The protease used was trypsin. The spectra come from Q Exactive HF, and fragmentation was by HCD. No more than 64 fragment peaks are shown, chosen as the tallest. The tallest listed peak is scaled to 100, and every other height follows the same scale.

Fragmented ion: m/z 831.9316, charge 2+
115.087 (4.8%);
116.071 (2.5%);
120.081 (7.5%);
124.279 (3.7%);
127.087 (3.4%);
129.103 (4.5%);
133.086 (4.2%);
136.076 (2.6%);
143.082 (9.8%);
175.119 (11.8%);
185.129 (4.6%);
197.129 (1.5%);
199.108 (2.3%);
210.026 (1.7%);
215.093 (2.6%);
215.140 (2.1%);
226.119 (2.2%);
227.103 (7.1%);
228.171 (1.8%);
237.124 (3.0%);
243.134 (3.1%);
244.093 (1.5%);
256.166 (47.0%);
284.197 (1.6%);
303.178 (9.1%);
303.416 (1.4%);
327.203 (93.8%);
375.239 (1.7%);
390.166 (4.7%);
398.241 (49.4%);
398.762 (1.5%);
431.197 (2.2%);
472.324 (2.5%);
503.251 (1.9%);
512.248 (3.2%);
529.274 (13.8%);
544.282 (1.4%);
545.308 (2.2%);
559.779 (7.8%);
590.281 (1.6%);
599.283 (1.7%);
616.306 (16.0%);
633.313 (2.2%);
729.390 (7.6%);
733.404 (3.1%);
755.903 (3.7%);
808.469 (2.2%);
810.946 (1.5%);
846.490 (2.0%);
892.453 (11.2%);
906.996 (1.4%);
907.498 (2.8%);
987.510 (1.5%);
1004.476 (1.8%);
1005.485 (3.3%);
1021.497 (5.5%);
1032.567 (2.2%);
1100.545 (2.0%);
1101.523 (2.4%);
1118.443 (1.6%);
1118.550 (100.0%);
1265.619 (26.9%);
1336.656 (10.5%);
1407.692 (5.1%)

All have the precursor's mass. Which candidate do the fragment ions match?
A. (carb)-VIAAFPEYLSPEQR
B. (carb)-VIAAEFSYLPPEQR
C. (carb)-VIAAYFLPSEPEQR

Answer: A ((carb)-VIAAFPEYLSPEQR).

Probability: 90%
Fragment annotation: y(1) = 175.119; y(2) = 303.178; y(4) = 529.274; y(5) = 616.306; y(6) = 729.390; y(7) = 892.453; y(8) = 1021.497; y(9) = 1118.550; y(9)(2+) = 559.779; y(10) = 1265.619; y(10)(2+) = 633.313; y(11) = 1336.656; y(12) = 1407.692; b(1) = 143.082; b(2) = 256.166; b(3) = 327.203; b(4) = 398.241; b(5) = 545.308; y(4)-NH3 = 512.248; y(5)-NH3 = 599.283; y(8)-NH3 = 1004.476; y(9)-H2O = 1100.545; y(9)-NH3 = 1101.523; a(1) = 115.087; a(2) = 228.171; int(IA) = 185.129; int(PE-CO) = 199.108; int(PE) = 227.103; int(PEY) = 390.166; int(PEYL) = 503.251; int(PEYLS) = 590.281; F immonium = 120.081; Y immonium = 136.076